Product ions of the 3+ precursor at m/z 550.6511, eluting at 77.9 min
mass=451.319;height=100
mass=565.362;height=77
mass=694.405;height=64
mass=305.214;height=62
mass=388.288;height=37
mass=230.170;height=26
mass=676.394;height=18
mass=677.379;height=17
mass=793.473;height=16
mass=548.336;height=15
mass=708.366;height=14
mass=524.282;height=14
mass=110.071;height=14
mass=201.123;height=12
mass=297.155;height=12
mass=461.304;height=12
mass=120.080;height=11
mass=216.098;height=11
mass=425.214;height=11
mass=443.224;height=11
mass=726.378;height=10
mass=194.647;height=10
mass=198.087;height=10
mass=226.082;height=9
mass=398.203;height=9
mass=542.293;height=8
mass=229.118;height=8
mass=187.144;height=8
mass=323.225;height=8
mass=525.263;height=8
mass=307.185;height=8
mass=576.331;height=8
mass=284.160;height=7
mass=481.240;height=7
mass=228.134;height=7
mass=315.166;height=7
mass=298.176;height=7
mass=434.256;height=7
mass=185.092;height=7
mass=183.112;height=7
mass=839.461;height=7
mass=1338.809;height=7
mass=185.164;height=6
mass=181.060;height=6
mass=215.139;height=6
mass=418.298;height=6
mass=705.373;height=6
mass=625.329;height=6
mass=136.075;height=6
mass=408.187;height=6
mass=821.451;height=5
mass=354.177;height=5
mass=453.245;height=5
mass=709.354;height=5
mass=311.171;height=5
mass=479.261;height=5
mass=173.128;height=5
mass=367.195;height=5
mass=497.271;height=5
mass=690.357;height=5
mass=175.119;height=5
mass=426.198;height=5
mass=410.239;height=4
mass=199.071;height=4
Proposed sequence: AGVNTVTTLVENK[TMTpro] 0.99
Modified residues: a TMTpro tag on K13
Chemical formula: C65[13C]7H125N17[15N]2O24
Bonds covered: 7 of 12
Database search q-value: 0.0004
Order not shown by the fragments: A1-V3, N4-T5, T7-L9
Peak annotations:
* 451.319 = y1
* 565.362 = y2
* 694.405 = y3
* 305.214 = whole tag
* 676.394 = y3-H2O
* 677.379 = y3-NH3
* 793.473 = y4
* 548.336 = y2-NH3
* 524.282 = b6-H2O
* 201.123 = int. TV
* 297.155 = int. VNT-H2O
* 216.098 = int. NT
* 425.214 = b5-H2O
* 443.224 = b5
* 726.378 = b8-H2O
* 198.087 = int. NT-H2O
* 542.293 = b6
* 229.118 = int. VE
* 187.144 = int. TL-CO
* 525.263 = b6-NH3
* 228.134 = b3
* 315.166 = int. VNT
* 183.112 = int. TV-H2O
* 839.461 = b9-H2O
* 215.139 = int. TL
* 625.329 = b7-H2O
* 173.128 = int. TV-CO
* 426.198 = b5-NH3

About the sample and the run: Biological source: Mus musculus. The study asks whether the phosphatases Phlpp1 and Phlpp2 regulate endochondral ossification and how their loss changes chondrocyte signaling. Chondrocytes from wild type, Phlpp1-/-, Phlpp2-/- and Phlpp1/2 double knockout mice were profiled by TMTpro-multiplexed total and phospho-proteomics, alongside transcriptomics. Experimental condition: material: chondrocytes; extract: total protein (unenriched); fraction: 10. The digest was prepared with trypsin. Measured on Orbitrap Fusion Lumos.